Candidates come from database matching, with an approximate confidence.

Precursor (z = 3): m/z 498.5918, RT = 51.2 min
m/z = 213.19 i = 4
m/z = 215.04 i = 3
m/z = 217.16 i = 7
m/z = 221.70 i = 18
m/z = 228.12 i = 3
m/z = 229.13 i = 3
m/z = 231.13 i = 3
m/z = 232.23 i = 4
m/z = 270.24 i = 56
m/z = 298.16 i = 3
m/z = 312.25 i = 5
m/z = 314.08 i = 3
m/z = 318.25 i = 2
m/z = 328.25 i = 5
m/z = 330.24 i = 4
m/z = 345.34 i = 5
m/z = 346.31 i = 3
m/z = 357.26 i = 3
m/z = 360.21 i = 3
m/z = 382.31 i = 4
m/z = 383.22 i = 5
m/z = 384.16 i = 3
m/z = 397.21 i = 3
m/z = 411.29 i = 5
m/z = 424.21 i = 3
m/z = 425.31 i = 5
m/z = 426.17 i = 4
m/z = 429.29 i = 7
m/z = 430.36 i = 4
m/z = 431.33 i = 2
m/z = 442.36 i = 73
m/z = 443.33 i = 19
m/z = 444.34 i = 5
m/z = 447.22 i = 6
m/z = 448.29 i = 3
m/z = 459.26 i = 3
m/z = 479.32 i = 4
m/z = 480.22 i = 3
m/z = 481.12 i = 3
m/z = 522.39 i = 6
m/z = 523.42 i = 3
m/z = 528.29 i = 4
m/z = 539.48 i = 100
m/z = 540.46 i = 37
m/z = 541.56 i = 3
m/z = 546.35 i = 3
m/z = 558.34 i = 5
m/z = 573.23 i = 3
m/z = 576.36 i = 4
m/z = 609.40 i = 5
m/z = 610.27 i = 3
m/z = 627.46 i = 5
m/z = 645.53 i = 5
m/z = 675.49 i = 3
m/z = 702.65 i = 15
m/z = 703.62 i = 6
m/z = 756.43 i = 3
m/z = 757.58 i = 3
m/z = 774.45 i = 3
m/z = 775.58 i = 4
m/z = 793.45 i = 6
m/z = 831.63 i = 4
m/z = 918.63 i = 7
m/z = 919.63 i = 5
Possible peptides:
* VVETFSEYPPLGR (99%)
Elemental formula: C69H104N16O21
Matched intensity: 69%
Bond coverage: 9 of 12
Neutral mass: 1492.754 Da
Peak assignments:
m/z = 213.19 i = 4 id = ?
m/z = 215.04 i = 3 id = ?
m/z = 217.16 i = 7 id = ?
m/z = 221.70 i = 18 id = y4^2+
m/z = 228.12 i = 3 id = ?
m/z = 229.13 i = 3 id = ?
m/z = 231.13 i = 3 id = ?
m/z = 232.23 i = 4 id = y2
m/z = 270.24 i = 56 id = y5^2+
m/z = 298.16 i = 3 id = ?
m/z = 312.25 i = 5 id = ?
m/z = 314.08 i = 3 id = ?
m/z = 318.25 i = 2 id = ?
m/z = 328.25 i = 5 id = b3
m/z = 330.24 i = 4 id = ?
m/z = 345.34 i = 5 id = y3
m/z = 346.31 i = 3 id = ?
m/z = 357.26 i = 3 id = ?
m/z = 360.21 i = 3 id = ?
m/z = 382.31 i = 4 id = ?
m/z = 383.22 i = 5 id = ?
m/z = 384.16 i = 3 id = ?
m/z = 397.21 i = 3 id = ?
m/z = 411.29 i = 5 id = b4-H2O
m/z = 424.21 i = 3 id = ?
m/z = 425.31 i = 5 id = ?
m/z = 426.17 i = 4 id = ?
m/z = 429.29 i = 7 id = b4
m/z = 430.36 i = 4 id = ?
m/z = 431.33 i = 2 id = ?
m/z = 442.36 i = 73 id = y4
m/z = 443.33 i = 19 id = y4 isotope
m/z = 444.34 i = 5 id = ?
m/z = 447.22 i = 6 id = ?
m/z = 448.29 i = 3 id = ?
m/z = 459.26 i = 3 id = ?
m/z = 479.32 i = 4 id = ?
m/z = 480.22 i = 3 id = ?
m/z = 481.12 i = 3 id = ?
m/z = 522.39 i = 6 id = ?
m/z = 523.42 i = 3 id = ?
m/z = 528.29 i = 4 id = ?
m/z = 539.48 i = 100 id = y5
m/z = 540.46 i = 37 id = y5 isotope
m/z = 541.56 i = 3 id = ?
m/z = 546.35 i = 3 id = ?
m/z = 558.34 i = 5 id = b5-H2O
m/z = 573.23 i = 3 id = ?
m/z = 576.36 i = 4 id = b5
m/z = 609.40 i = 5 id = ?
m/z = 610.27 i = 3 id = ?
m/z = 627.46 i = 5 id = ?
m/z = 645.53 i = 5 id = ?
m/z = 675.49 i = 3 id = ?
m/z = 702.65 i = 15 id = y6
m/z = 703.62 i = 6 id = y6 isotope
m/z = 756.43 i = 3 id = ?
m/z = 757.58 i = 3 id = ?
m/z = 774.45 i = 3 id = ?
m/z = 775.58 i = 4 id = ?
m/z = 793.45 i = 6 id = ?
m/z = 831.63 i = 4 id = y7
m/z = 918.63 i = 7 id = y8
m/z = 919.63 i = 5 id = y8 isotope

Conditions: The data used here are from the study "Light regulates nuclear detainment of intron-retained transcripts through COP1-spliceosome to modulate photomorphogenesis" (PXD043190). Origin (species): Arabidopsis thaliana. Sample conditions: genotype: DCS4 overexpression (Flag tag); treatment: immunoprecipitation bait DCS4 (Flag tag). Proteolysis was carried out with trypsin. The peptide ions were fragmented by HCD; the mass spectrometer was Orbitrap Fusion. Expect fragment mass errors of up to 0.5 m/z.